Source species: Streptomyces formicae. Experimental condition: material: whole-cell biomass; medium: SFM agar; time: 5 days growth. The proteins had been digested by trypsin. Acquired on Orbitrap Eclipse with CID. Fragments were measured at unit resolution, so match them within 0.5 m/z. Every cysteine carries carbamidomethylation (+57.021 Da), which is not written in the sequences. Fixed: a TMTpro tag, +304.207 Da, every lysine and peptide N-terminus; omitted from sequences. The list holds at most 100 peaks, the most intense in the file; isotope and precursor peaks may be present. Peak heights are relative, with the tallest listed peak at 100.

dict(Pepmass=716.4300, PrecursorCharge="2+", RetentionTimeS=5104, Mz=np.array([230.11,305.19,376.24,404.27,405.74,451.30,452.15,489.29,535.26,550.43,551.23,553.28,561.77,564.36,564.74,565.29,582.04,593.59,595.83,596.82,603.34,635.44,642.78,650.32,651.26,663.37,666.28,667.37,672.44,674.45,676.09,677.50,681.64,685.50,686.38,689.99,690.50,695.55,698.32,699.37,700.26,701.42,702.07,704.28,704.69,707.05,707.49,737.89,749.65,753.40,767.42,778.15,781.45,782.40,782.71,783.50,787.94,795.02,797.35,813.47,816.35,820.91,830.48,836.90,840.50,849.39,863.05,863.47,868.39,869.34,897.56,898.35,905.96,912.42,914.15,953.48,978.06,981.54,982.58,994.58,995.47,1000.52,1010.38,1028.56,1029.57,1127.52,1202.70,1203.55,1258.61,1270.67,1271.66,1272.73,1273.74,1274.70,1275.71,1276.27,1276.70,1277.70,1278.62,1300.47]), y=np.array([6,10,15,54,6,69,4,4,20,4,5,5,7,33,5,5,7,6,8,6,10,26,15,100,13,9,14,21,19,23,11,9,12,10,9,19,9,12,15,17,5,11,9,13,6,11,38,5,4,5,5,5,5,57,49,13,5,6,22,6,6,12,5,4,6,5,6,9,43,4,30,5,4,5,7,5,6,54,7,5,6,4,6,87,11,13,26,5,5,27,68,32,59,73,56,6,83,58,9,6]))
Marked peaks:
376.24 a1
404.27 b1
451.30 y1
452.15 y1 isotope
535.26 b2
564.36 y2
635.44 y3
650.32 b3
651.26 b3 isotope
707.49 parent-H2O++
782.40 y4
797.35 b4
868.39 b5
869.34 b5 isotope
897.56 y5
953.48 a6
981.54 b6
982.58 b6 isotope
1028.56 y6
1029.57 y6 isotope
Possible sequences: {"VMDFALK": "99%"}
Mods: only the fixed ones; Calculated monoisotopic mass: 1430.8453 Da; Precursor error: +0.1 ppm; Share of listed intensity explained: 38%; Cleavages seen: 6 of 6; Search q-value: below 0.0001